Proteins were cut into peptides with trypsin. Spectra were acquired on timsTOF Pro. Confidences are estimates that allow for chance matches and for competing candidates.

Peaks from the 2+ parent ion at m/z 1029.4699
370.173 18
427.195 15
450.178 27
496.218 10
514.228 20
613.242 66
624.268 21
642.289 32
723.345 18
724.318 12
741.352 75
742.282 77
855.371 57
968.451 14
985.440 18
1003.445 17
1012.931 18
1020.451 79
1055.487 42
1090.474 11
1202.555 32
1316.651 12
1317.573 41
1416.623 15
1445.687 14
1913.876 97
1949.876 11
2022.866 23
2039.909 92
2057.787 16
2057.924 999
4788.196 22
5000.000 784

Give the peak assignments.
{"b4": 370.173, "b5": 427.195, "y3": 450.178, "b6-H2O": 496.218, "b6": 514.228, "y4": 613.242, "b7-H2O": 624.268, "b7": 642.289, "b8-H2O": 723.345, "b8": 741.352, "y5": 742.282, "y6": 855.371, "y7": 968.451, "b10-H2O": 985.440, "b10": 1003.445, "parent-H2O++": 1020.451, "y8": 1055.487, "b11": 1090.474, "y9": 1202.555, "b13": 1316.651, "y10": 1317.573, "b14": 1445.687, "y16": 1913.876, "parent": 2057.924}

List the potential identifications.
SGPQGSQVDFSIIEYC(cam)DR
P(correct): 0.99

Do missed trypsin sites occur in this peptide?
Count: 0.

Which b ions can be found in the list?
b4, b5, b6, b7, b8, b10, b11, b13 and b14.